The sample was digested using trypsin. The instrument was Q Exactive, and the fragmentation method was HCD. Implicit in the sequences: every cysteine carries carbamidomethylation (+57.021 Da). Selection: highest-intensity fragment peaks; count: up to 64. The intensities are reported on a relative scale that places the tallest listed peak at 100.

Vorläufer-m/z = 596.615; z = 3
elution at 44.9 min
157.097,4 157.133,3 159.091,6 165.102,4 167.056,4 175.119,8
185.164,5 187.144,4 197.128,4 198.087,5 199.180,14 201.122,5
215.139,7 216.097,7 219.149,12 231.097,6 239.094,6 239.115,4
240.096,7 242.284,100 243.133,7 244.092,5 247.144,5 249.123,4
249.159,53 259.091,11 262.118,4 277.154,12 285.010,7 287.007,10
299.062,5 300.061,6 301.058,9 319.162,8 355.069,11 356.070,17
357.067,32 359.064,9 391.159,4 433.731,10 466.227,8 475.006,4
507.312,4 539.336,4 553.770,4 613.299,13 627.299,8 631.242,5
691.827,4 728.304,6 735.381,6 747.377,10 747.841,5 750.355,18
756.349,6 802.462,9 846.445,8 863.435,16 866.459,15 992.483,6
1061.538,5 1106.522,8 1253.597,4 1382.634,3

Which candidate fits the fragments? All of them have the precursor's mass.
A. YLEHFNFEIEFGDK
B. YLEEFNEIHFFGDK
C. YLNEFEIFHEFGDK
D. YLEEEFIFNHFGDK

Answer: B
Matched b and y ions stand at 6 for A, 14 for B, 5 for C and 8 for D.

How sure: 99%
Annotated peaks: 319.162 [y3 +GDK] | 466.227 [y4 +F] | 613.299 [y5 +F] | 750.355 [y6 +H] | 863.435 [y7 +I] | 992.483 [y8 +E] | 1106.522 [y9 +N] | 553.770 [y9 2+] | 1253.597 [y10 +F] | 627.299 [y10 2+] | 1382.634 [y11 +E] | 691.827 [y11 2+] | 756.349 [y12 2+ +E] | 277.154 [b2 +YL] | 747.841 [y12-NH3 2+] | 249.159 [a2] | 391.159 [EFN internal]